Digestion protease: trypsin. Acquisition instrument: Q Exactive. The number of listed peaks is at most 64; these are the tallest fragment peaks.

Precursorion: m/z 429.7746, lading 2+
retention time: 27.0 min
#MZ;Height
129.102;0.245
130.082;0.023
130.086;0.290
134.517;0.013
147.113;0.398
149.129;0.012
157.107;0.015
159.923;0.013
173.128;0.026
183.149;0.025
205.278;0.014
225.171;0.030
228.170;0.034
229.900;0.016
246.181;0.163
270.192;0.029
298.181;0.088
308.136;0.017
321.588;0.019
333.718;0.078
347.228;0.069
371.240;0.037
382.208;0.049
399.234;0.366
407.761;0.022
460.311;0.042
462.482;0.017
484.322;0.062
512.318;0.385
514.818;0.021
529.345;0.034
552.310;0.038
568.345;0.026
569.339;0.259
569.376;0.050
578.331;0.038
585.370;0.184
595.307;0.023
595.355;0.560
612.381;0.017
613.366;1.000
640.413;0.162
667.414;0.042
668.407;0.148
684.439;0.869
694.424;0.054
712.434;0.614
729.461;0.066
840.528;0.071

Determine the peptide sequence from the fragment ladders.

The precursor m/z of 429.7746 at charge 2+ translates to a neutral mass of 857.535 Da.

The y series goes from the C-terminus, and its starting value is water plus a proton (19.018):
y1 147.113: +128.095 = K
y2 246.181: +99.068 = V
y3 347.228: +101.047 = T
y4 460.311: +113.083 = L/I
The gap from the last y ion to the whole peptide (MH+) is 398.23, which corresponds to a stretch that the mass alone does not identify

b ladder, starting at 1.007 for a proton, read from the N-terminus:
b2 270.192: +269.185 = maybe L/I + R; order not shown
b3 399.234: +129.042 = E
b4 512.318: +113.084 = L/I
b5 613.366: +101.048 = T
b6 712.434: +99.068 = V
Step from the last b ion to MH+ less water: 128.10 = K

So far the sequence reads <269.185>ELTVK, with masses in place of the unread parts. Mass does not tell L from I, so L stands for either.

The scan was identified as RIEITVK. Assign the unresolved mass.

269.185 = RI (calculated 269.185)
Whole peptide: calculated 857.533 Da, measured 857.535.

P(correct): 99%
Ion assignments: 129.102 -> y1-H2O | 130.086 -> y1-NH3 | 147.113 -> y1 | 228.170 -> y2-H2O | 246.181 -> y2 | 270.192 -> b2 | 298.181 -> b5-H2O²⁺ | 347.228 -> y3 | 371.240 -> a3 | 382.208 -> b3-NH3 | 399.234 -> b3 | 460.311 -> y4 | 484.322 -> a4 | 512.318 -> b4 | 585.370 -> a5 | 595.355 -> b5-H2O | 613.366 -> b5 | 684.439 -> a6 | 694.424 -> b6-H2O | 712.434 -> b6